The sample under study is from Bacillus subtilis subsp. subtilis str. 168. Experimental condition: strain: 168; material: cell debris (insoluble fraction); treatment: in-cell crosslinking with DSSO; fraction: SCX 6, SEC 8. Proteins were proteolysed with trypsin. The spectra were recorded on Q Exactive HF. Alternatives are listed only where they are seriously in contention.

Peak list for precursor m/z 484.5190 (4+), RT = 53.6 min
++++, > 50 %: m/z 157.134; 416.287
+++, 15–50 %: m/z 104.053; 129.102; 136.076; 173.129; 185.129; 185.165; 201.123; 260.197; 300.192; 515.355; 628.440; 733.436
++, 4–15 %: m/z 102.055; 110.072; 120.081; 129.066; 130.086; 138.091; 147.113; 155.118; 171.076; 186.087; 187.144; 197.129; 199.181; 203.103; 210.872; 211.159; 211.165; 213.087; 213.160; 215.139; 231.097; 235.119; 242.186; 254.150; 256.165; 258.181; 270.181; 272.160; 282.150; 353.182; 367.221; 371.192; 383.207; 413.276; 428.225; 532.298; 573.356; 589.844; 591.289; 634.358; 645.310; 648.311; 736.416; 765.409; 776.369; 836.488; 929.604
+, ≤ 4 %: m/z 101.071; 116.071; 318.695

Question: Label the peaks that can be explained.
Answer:
147.113	y1
260.197	y2
416.287	y4
515.355	y5
258.181	y5^2
628.440	y6
929.604	y9
428.225	b4
591.289	b5
648.311	b6
776.369	b7
129.102	y1-H2O
130.086	y1-NH3
242.186	y2-H2O
413.276	y8-NH3^2
120.081	b2-NH3^2
645.310	b12-H2O^2
256.165	VGV internal
270.181	LVG internal
101.071	imm. Q
102.055	imm. E
136.076	imm. Y

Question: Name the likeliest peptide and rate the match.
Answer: VRDGYGQTESTLLVGVLK
Reliability: near certain

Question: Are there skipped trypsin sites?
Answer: Missed after R2; count 1.

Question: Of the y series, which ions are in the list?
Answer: y1, y2, y4, y5, y6 and y9.

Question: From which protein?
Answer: Uncharacterized acyl--CoA ligase YtcI (ytcI, C0SPB0), residues 315 to 332.

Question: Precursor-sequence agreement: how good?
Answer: The expected m/z is 484.5191, making the error -0.2 ppm.